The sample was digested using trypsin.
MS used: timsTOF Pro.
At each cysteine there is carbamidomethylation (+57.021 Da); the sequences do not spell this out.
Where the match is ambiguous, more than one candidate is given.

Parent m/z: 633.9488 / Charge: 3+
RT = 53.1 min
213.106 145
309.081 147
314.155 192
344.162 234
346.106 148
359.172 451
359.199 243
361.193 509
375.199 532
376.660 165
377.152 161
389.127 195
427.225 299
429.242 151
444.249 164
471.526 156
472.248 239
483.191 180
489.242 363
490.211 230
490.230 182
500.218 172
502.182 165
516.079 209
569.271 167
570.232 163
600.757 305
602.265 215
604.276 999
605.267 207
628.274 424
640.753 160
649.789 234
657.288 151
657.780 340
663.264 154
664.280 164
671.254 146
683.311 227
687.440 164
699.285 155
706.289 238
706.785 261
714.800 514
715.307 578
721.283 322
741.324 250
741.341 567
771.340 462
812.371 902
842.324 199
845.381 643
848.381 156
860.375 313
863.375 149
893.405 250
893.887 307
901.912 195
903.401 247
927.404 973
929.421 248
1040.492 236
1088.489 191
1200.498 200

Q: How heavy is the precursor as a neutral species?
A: The calculation (m/z − 1.00728) × 3 returns 1898.825 Da.

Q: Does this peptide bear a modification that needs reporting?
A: No, none.

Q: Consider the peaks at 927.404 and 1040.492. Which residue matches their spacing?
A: The interval measures 113.088 and matches leucine or isoleucine (L/I), residue mass 113.084.

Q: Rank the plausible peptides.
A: PNFINNCLDAHNEWR - 99%

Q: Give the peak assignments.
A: 604.276 = y(4) | 927.404 = y(7) | 812.371 = y(6) | 715.307 = y(11)++ isotope | 741.341 = y(5) | 375.199 = internal NFI | 714.800 = y(11)++ | 361.193 = y(2) | 771.340 = y(12)++ | 359.172 = b(3) | 628.274 = precursor-NH3+++ | 489.242 = internal NFIN | 657.780 = y(10)++ | 860.375 = b(7) | 600.757 = y(9)++ | 706.785 = y(11)-NH3++ isotope | 893.405 = y(14)-NH3++ | 472.248 = b(4) | 706.289 = y(11)-NH3++ | 1040.492 = y(8) | 683.311 = b(6)-NH3 | 1200.498 = y(9) | 901.912 = y(14)++ | 1088.489 = b(9) | 490.230 = y(3) | 569.271 = b(5)-NH3 | 863.375 = b(14)++